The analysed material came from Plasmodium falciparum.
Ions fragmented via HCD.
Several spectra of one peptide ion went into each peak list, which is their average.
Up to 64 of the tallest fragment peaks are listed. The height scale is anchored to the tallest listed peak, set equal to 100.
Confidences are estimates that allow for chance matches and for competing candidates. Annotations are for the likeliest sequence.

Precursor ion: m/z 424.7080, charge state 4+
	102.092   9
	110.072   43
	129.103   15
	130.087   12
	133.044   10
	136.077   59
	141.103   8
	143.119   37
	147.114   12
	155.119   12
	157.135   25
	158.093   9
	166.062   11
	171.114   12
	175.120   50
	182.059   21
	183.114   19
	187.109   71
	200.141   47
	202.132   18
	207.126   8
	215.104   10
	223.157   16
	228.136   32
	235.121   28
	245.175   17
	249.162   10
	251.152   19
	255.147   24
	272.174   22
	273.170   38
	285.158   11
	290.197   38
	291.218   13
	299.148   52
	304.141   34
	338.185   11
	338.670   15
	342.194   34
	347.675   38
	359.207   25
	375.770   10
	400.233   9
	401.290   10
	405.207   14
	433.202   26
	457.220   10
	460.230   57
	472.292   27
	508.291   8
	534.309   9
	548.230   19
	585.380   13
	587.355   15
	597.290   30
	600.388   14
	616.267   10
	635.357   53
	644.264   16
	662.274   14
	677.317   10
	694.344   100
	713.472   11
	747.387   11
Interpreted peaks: 175.120 [y1 +R], 460.230 [y4 +GNN], 597.290 [y5 +H], 299.148 [y5^2+], 694.344 [y6 +P], 347.675 [y6^2+], 202.132 [b1 +[iTRAQ4plex]-G], 273.170 [b2 +A], 433.202 [b3 +C[Carbamidomethyl]], 548.230 [b4 +D], 662.274 [b6 +GG], 158.093 [y1-NH3], 677.317 [y6-NH3], 644.264 [b6-H2O], 245.175 [a2], 405.207 [a3], 228.136 [internal GGL], 285.158 [internal GLN], 110.072 [imm H], 133.044 [imm C(cam)]
Putative peptide: [iTRAQ4plex]-GAC[Carbamidomethyl]DGGLNIPHGNNR
Conf.: very strong
Theoretical neutral mass: 1694.8029 Da
Bonds covered: 9 of 14
Residues whose order the peaks leave open: L7-I9, G12-N14